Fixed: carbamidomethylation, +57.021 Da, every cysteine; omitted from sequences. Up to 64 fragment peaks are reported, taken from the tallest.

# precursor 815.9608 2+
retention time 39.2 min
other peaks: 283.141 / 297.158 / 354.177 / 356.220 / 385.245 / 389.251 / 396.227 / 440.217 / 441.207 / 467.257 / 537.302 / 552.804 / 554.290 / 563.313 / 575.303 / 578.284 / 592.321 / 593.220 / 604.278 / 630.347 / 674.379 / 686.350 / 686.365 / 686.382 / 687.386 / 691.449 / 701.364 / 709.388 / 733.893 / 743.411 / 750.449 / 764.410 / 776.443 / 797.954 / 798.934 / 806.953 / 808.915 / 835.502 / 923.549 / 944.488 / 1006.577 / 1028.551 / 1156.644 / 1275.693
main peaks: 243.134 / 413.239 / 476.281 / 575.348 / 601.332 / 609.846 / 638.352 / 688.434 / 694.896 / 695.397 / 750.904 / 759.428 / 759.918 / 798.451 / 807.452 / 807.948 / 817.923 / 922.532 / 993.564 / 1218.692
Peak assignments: 389.251 (y3 +NKK), 476.281 (y4 +S), 575.348 (y5 +V), 688.434 (y6 +L), 835.502 (y7 +F), 922.532 (y8 +S), 993.564 (y9 +A), 1218.692 (y11 +PQ), 609.846 (y11++), 1275.693 (y12 +G), 694.896 (y13++ +L), 759.428 (y14++ +E), 243.134 (b2 +LE), 356.220 (b3 +L), 413.239 (b4 +G), 638.352 (b6 +PQ), 709.388 (b7 +A), 552.804 (y10-NH3++), 601.332 (y11-NH3++), 686.382 (y13-NH3++), 750.904 (y14-NH3++), 733.893 (b14-H2O++), 385.245 (a4), 806.953 (precursor-H2O++), 807.452 (precursor-NH3++), 283.141 (internal-GPQ), 297.158 (internal-PQA), 354.177 (internal-GPQA), 695.397 (y13++ isotope)
Rank 1: LELGPQASFLVSNKK (prob. 99%)
PTMs: none; Intensity explained: 75%; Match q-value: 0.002; From protein: Outer membrane protein beta-barrel domain-containing protein (BB050_02377, A0AAC9D0F6); Protein positions: 114-128; Neutral mass: 1629.907 Da; Cleavage: one end was not made by the enzyme; Order not fixed by the main ion series: P5-Q6, N13-K15

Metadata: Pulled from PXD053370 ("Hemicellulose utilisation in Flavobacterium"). The sample was obtained from Flavobacterium sp. F52. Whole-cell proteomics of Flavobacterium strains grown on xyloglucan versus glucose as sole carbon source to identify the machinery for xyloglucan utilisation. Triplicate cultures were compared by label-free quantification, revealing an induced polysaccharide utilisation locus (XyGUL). The sample: strain: DSM2064 (UW101); material: whole cells; medium: minimal A medium with xyloglucan. Protein digestion was performed with trypsin. Spectra were acquired on Orbitrap Fusion.